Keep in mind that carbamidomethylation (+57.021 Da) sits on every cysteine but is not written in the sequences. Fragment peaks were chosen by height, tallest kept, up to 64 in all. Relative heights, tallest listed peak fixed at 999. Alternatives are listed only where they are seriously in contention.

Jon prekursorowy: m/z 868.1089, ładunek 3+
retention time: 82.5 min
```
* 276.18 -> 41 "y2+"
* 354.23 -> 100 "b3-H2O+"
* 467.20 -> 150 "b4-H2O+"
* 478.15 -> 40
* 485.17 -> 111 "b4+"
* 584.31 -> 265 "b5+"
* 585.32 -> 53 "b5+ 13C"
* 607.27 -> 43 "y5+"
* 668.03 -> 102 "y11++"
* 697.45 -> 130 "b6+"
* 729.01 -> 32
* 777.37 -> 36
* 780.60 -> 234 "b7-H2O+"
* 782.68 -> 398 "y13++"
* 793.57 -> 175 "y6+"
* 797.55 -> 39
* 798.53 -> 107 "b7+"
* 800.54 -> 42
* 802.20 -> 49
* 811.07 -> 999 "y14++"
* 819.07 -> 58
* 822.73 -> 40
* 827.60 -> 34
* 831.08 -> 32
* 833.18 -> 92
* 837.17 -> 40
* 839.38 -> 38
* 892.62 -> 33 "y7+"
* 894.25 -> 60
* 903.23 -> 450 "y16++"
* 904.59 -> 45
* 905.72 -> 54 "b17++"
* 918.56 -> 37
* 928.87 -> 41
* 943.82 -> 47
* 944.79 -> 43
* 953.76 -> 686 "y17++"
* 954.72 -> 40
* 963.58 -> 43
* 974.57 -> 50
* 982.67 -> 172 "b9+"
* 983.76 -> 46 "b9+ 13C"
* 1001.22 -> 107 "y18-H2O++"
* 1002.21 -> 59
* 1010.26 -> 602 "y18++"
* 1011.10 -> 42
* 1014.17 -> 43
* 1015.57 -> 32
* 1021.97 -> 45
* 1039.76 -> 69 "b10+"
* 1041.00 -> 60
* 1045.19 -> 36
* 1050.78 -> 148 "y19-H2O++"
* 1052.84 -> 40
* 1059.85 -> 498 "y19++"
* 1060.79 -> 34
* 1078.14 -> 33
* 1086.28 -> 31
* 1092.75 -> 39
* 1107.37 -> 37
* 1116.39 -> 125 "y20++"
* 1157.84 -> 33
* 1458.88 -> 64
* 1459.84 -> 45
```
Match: (+27.99)-ELTLVLTAIGNDTANRVWESDTR
How sure: 0.90
PTMs: formylation on the N-terminus; Monoisotopic mass: 2601.3035 Da; Precursor mass error: +0.5 ppm; Share of listed intensity explained: 78%; Cleavages seen: 12 of 22; Order taken from the database: E1-T3, A8-I9, N11-D12, T13-R16, E19-D21, T22-R23

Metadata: Species in the dataset: Mus musculus and Rattus norvegicus. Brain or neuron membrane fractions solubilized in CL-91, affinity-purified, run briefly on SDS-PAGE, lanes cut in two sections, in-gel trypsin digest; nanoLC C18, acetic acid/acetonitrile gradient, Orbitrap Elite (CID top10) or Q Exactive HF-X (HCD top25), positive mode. Sample details: material: brain membrane fraction; treatment: affinity purification with anti-RTN4R; method: Orbitrap Elite, CID top10. The proteins were cleaved with trypsin. MS2 resolution: low (0.5 m/z tolerance).